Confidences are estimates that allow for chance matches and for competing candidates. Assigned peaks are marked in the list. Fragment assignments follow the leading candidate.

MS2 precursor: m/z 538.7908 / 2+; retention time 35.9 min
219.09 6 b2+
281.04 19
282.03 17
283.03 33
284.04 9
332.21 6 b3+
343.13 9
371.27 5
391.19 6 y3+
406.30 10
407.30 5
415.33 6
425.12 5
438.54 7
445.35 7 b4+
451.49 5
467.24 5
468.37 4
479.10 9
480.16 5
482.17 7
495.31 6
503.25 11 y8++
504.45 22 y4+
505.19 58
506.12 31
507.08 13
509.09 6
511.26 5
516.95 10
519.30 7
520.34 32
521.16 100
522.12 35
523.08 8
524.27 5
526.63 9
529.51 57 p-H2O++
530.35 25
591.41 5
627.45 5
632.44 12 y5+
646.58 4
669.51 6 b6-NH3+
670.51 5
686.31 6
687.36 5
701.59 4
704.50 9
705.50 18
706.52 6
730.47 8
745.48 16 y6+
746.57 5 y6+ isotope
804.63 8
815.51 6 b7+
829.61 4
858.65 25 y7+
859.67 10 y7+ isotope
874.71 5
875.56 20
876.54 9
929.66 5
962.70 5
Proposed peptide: AM[Oxidation]ILQLESR (near certain)
Modifications: oxidation on M2
Elemental formula: C45H81N13O15S
Monoisotopic mass: 1075.5696 Da
Intensity explained: 23%
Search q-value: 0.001
Measured neutral mass: 1075.567 Da

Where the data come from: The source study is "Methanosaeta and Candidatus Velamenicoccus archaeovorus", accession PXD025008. The sample: run type: fraction series; organism: Methanosaeta and Candidatus Velamenicoccus archaeovorus (enrichment culture); material: cells; medium: methanogenic medium with limonene as carbon source; fraction: gel slice 01. Digestion of the proteins employed trypsin. Note that the data were acquired on LTQ Orbitrap Velos with CID fragmentation. Low-resolution MS/MS; allow 0.5 m/z on fragment masses.